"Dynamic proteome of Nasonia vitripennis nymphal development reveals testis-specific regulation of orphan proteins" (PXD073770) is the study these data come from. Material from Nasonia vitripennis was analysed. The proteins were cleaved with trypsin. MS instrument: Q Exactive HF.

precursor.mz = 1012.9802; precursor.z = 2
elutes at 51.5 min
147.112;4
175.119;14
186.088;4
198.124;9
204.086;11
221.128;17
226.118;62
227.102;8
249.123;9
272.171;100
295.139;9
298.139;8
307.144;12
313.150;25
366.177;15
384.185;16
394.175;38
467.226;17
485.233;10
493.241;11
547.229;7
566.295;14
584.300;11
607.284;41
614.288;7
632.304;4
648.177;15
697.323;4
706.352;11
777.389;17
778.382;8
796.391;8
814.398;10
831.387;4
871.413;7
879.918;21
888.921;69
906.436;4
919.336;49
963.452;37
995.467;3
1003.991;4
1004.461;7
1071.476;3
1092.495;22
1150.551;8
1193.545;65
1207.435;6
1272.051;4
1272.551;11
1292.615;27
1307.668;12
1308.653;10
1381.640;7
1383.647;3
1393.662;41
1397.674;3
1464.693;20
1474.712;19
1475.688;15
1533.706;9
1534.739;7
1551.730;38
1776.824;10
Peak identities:
- y1, 147.112
- internal-PQ-CO, 198.124
- a2, 221.128
- internal-PQ, 226.118
- b2, 249.123
- internal-PQS-H2O, 295.139
- y2, 307.144
- internal-PQS, 313.150
- internal-PQSA, 384.185
- y3, 394.175
- internal-PQSAT, 485.233
- y4, 493.241
- internal-PQSATV, 584.300
- y5, 607.284
- b6-H2O, 614.288
- b6, 632.304
- y13 2+, 697.323
- y6, 706.352
- y7, 777.389
- b8-H2O, 814.398
- y16-H2O 2+, 831.387
- y17-H2O 2+, 879.918
- y17 2+, 888.921
- y8, 906.436
- y9, 963.452
- precursor-NH3 2+, 1004.461
- y10, 1092.495
- y11, 1193.545
- y12, 1292.615
- y13, 1393.662
- y14, 1464.693
- y15-H2O, 1533.706
- y15, 1551.730
- y17, 1776.824
Putative peptide: TFPQSATVTEGEAVNVSC[Carbamidomethyl]K (99%)
Modifications: carbamidomethylation on C18
Chemical formula: C85H137N23O32S
Mass error: -3.1 ppm
Explained intensity: 64%
Neutral mass: 2023.946 Da
Order not shown by the fragments: T1-F2, P3-Q4